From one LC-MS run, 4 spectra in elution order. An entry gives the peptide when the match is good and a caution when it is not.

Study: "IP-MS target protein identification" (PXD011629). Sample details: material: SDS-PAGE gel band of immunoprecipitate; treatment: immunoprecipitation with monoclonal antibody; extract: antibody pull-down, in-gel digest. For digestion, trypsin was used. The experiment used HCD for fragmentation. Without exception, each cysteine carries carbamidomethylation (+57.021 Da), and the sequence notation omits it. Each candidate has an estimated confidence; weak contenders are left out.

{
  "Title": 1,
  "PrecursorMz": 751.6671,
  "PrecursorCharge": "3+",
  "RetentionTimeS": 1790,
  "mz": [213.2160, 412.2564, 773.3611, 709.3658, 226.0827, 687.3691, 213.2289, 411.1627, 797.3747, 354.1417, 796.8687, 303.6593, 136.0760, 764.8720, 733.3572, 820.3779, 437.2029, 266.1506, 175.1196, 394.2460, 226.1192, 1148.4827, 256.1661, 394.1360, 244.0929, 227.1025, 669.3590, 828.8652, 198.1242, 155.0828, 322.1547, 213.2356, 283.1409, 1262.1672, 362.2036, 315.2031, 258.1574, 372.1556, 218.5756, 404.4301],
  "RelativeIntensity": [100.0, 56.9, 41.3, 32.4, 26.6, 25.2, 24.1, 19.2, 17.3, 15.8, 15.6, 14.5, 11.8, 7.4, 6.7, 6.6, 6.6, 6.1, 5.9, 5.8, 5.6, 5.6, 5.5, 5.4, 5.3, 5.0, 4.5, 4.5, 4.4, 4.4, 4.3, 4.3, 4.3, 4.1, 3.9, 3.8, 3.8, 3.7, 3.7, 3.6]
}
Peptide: GGYGGGGSGGGGRGGFPSGGGGGGGQQR as its M+1 isotope
Reliability: 0.35
Not ruled out: GCYSKVGWCNCIHNREGR (prob. 0.10)
More than one peptide fits the precursor and some of the fragments.
Matched peaks for the leading candidate:
175.1196  y1 +R
773.3611  y9
136.0760  imm Y

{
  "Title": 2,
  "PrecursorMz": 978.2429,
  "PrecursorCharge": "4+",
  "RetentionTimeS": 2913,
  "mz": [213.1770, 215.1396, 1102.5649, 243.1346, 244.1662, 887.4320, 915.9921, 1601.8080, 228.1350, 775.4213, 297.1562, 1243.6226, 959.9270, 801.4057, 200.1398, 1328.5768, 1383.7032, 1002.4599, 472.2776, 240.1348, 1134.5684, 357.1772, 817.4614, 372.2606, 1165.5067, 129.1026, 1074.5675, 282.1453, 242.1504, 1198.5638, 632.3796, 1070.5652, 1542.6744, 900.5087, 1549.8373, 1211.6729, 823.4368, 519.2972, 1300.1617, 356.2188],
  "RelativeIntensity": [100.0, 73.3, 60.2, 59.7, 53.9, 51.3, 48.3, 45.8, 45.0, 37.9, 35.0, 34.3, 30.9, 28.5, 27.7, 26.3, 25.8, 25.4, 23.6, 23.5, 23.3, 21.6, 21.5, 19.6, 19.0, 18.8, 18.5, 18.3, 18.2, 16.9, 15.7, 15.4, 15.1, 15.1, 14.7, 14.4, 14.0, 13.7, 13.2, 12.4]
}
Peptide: EIIQDVTLHDLDVANARPQGGQDILSM[Dioxidation]MGQLM[Oxidation]KPK
Reliability: 0.20
Not ruled out: EIIQDVTLHDLDVANARPQGGQDILSMM[Dioxidation]GQLM[Oxidation]KPK (prob. 0.20)
The fragments leave the site open.
Matched peaks for the leading candidate:
244.1662  y2 +PK
372.2606  y3 +K
519.2972  y4 +M[Oxidation]
632.3796  y5 +L
817.4614  y7 +GQ
1198.5638  y10 +SM[Dioxidation]M
243.1346  b2 +EI
356.2188  b3 +I
1243.6226  b23^2
1300.1617  b24^2 +I
129.1026  y1-H2O
1134.5684  y10-CH4SO
215.1396  a2
357.1772  int(IQD)

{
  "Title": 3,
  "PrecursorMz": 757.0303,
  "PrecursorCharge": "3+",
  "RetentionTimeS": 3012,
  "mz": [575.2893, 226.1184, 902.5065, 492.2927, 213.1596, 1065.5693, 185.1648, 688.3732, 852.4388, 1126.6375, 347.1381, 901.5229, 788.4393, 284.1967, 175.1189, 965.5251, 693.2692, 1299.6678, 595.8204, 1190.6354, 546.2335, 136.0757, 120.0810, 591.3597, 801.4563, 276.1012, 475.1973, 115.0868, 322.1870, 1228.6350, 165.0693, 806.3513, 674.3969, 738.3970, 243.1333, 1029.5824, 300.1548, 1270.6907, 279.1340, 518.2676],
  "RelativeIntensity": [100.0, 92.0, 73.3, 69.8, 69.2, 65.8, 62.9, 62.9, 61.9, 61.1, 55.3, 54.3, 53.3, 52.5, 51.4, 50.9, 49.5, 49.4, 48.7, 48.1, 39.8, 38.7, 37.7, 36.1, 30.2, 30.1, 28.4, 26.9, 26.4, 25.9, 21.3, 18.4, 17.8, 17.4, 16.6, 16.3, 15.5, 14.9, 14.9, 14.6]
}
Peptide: MQAQAM[Dioxidation]LEGSPQLNM[Oxidation]VGLFR
Reliability: 0.50
Not ruled out: M[Dioxidation]QAQAMLEGSPQLNM[Oxidation]VGLFR (prob. 0.40)
The fragments leave the site open.
Source protein: Mitochondrial adenyl nucleotide antiporter SLC25A24 (SLC25A24, Q6NUK1)
Matched peaks for the leading candidate:
175.1189  y1 +R
322.1870  y2 +F
492.2927  y4 +GL
591.3597  y5 +V
738.3970  y6 +M[Oxidation]
852.4388  y7 +N
965.5251  y8 +L
1190.6354  y10 +PQ
595.8204  y10^2
693.2692  b6
806.3513  b7 +L
674.3969  y6-CH4SO
788.4393  y7-CH4SO
901.5229  y8-CH4SO
1029.5824  y9-CH4SO
1126.6375  y10-CH4SO
1270.6907  y12-CH4SO
300.1548  int(LEG)
120.0810  imm F

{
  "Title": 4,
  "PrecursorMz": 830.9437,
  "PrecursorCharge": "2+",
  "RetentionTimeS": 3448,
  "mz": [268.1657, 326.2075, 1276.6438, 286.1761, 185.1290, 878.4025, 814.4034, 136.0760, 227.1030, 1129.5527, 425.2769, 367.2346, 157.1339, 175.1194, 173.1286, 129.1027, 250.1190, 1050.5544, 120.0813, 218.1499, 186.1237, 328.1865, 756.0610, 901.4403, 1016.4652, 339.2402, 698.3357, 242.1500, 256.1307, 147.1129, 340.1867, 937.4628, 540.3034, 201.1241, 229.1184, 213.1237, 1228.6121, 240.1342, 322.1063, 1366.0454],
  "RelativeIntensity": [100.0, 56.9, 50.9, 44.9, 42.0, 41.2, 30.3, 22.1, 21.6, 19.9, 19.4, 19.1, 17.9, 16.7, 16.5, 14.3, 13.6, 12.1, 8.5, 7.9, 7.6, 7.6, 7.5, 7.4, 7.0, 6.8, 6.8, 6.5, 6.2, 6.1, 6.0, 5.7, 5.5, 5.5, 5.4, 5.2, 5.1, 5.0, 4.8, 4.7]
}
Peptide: ALTVPELTQQ[Deamidated]VFDAK
Reliability: 0.50
Not ruled out: ALTVPELTQ[Deamidated]QVFDAK (prob. 0.45)
The fragments leave the site open.
Matched peaks for the leading candidate:
147.1129  y1 +K
218.1499  y2 +A
937.4628  y8
1050.5544  y9 +L
1276.6438  y11 +PE
185.1290  b2 +AL
286.1761  b3 +T
129.1027  y1-H2O
201.1241  y2-NH3
268.1657  b3-H2O
367.2346  b4-H2O
157.1339  a2
227.1030  int(PE)
229.1184  int(Q[Deamidated]V)
340.1867  int(PEL)
698.3357  int(PELTQQ[Deamidated])
120.0813  imm F